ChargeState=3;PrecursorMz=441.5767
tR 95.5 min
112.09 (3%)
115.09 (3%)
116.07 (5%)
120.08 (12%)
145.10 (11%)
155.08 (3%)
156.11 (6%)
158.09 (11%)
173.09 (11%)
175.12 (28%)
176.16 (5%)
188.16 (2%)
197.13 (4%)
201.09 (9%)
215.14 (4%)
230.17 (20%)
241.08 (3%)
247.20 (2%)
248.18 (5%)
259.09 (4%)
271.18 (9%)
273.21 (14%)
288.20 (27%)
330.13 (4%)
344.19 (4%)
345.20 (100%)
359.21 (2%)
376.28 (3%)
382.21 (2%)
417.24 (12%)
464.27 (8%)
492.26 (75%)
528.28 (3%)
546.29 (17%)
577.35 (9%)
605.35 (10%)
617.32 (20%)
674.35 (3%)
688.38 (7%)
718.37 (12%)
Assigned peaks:
112.09: immonium R-NH3
120.08: immonium F
145.10: int(TA-CO)
155.08: int(TA-H2O)
158.09: y1-NH3
173.09: int(TA)
175.12: y1
197.13: int(IT-H2O)
201.09: int(AE)
215.14: int(IT)
230.17: intact tag
241.08: int(EE-H2O)
259.09: int(EE)
271.18: y2-NH3
288.20: y2
330.13: int(AEE)
345.20: b1
417.24: y3
464.27: a2
492.26: b2
528.28: y4-H2O
546.29: y4
577.35: a3
605.35: b3
617.32: y5
688.38: b4-H2O
718.37: y6
Putative IDs:
* [TMT6plex]-N[Deamidated]FITAEELR, probability 99%
Modifications: a TMT 6/10/11-plex tag on the N-terminus and deamidation on N1
Molecular formula: C56[13C]4H96N13[15N]O19
Theoretical neutral mass: 1321.7081 Da
Bonds covered: 8 of 8
Taxon: Homo sapiens

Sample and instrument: The biological material was derived from Homo sapiens. Conditions of this sample: strain: KKU-100; material: biliary tract cancer cells; extract: whole proteome. Digestion of the proteins employed trypsin. Which instrument? Q Exactive.